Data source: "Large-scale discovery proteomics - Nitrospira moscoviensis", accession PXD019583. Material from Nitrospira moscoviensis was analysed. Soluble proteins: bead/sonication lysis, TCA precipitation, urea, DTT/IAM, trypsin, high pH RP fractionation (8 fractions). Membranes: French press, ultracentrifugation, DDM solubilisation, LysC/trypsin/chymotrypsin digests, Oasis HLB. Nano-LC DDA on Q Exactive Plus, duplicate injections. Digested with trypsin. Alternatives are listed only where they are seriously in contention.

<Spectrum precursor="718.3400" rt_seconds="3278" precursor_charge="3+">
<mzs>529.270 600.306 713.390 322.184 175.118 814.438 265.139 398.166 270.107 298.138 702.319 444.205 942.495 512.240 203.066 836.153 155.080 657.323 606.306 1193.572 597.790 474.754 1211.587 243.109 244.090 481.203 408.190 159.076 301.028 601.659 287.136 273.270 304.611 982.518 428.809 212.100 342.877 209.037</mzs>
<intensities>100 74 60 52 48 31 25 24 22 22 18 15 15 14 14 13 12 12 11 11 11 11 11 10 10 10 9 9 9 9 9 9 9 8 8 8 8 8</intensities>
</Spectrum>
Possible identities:
  DSLGANVGNNPGDQTIAPGAER	highly likely, 90%
Elemental formula: C87H141N29O35
Mass error: -7.6 ppm
Explained intensity: 74%
Cleavages seen: 10 of 21
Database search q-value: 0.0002
Taxon: Nitrospira moscoviensis
Identified fragments: 529.270 is y5; 600.306 is y6; 713.390 is y7; 175.118 is y1; 814.438 is y8; 265.139 is y5++; 398.166 is internal-PGDQ; 270.107 is internal-PGD; 298.138 is b3-H2O; 444.205 is b5; 942.495 is y9; 512.240 is y5-NH3; 203.066 is b2; 155.080 is internal-PG; 657.323 is b7; 606.306 is y12++; 597.790 is y12-NH3++; 1211.587 is y12; 243.109 is internal-GAN; 244.090 is internal-DQ; 287.136 is y2-NH3; 212.100 is internal-NP